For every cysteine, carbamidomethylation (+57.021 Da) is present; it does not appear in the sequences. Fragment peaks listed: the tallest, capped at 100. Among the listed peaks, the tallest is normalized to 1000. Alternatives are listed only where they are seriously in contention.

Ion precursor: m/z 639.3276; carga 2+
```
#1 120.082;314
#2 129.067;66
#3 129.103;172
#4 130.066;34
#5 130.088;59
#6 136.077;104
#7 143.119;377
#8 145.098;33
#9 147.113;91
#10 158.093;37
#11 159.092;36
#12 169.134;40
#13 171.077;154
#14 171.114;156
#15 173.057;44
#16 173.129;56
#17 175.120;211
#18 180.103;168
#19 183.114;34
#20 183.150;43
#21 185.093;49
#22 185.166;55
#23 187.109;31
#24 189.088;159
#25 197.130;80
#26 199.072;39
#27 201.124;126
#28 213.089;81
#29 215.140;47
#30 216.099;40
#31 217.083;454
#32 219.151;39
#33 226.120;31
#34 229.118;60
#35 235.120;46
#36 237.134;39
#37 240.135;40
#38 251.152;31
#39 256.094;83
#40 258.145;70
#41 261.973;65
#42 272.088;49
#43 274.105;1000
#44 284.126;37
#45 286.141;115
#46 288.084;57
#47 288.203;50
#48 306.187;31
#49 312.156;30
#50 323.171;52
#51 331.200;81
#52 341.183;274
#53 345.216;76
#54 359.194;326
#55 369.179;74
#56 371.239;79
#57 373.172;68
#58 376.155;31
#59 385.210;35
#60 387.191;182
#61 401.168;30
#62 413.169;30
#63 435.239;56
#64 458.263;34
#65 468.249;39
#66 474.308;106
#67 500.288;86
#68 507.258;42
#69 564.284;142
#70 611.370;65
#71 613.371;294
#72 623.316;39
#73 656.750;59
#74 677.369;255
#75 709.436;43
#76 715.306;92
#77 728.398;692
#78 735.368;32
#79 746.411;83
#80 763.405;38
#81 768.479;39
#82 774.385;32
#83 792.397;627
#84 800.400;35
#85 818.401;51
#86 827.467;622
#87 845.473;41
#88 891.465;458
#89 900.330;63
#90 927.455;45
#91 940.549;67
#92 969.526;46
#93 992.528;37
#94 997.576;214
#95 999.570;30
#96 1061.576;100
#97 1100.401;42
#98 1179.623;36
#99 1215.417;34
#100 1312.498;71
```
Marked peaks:
175.120: y1 +R
288.203: y2 +L
435.239: y3 +M(ox)
564.284: y4 +E
677.369: y5 +L
792.397: y6 +D
891.465: y7 +V
1061.576: y9 +GL
217.083: b2 +TD
274.105: b3 +G
387.191: b4 +L
158.093: y1-NH3
500.288: y4-CH4SO
613.371: y5-CH4SO
728.398: y6-CH4SO
774.385: y6-H2O
827.467: y7-CH4SO
940.549: y8-CH4SO
997.576: y9-CH4SO
199.072: b2-H2O
256.094: b3-H2O
369.179: b4-H2O
468.249: b5-H2O
189.088: a2
359.194: a4
286.141: int. DGL
385.210: int. DGLV
Best candidate: TDGLVDLEM(ox)LR (0.99)
Modified residues: oxidation on M9 | Molecular formula: C53H92N14O20S | Order not shown by the fragments: T1-D2

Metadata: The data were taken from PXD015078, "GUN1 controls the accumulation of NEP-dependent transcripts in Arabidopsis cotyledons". The material is from Arabidopsis thaliana. Experimental condition: strain: Col-0; genotype: wild type; material: seedlings (cotyledons); treatment: lincomycin; time: 6 days after sowing; extract: soluble protein fraction. Protease for the digest: trypsin. Instrument: Q Exactive.